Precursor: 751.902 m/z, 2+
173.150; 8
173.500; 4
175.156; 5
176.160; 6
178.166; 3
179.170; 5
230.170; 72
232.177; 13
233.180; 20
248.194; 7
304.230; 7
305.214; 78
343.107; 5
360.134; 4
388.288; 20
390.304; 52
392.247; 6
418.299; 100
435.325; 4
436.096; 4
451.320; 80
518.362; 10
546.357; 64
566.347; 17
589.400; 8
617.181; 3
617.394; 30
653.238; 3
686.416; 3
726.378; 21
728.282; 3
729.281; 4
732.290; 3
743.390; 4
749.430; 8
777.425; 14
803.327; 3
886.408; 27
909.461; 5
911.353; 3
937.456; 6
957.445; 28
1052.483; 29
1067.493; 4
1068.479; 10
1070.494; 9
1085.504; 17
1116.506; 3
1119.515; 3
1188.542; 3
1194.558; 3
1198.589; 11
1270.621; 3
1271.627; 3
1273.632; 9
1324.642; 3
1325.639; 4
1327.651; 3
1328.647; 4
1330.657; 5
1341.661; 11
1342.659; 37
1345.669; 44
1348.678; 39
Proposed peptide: (+304.21)-LQAC(+57.02)C(+57.02)DK(+304.21)
Estimated confidence: 90%
Also possible: n/a
PTMs: a TMTpro tag on the N-terminus, carbamidomethylation on C4, carbamidomethylation on C5 and a TMTpro tag on K7
Calculated mass: 1501.7878 Da
Backbone bonds with an ion: 6 of 6
Peak labels: b1 = 418.30, y1 = 451.32, intact tag = 305.21, b2 = 546.36, a1 = 390.30, b3 = 617.39, b6 = 1052.48, y5 = 957.45, y4 = 886.41, y3 = 726.38, y6 = 1085.50, y2 = 566.35, b4 = 777.43, a2 = 518.36, y6-NH3 = 1068.48, a3 = 589.40, a4 = 749.43, b5 = 937.46, a5 = 909.46, y6-H2O = 1067.49, int(C(+57.02)C(+57.02)D) = 436.10, int(QAC(+57.02)) = 360.13, precursor-NH3^2 = 743.39

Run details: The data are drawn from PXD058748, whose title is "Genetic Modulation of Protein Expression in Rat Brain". Biological source: Rattus norvegicus. Experimental condition: material: whole brain. The protease used was trypsin. MS2 spectra: HCD, acquired on Orbitrap Fusion.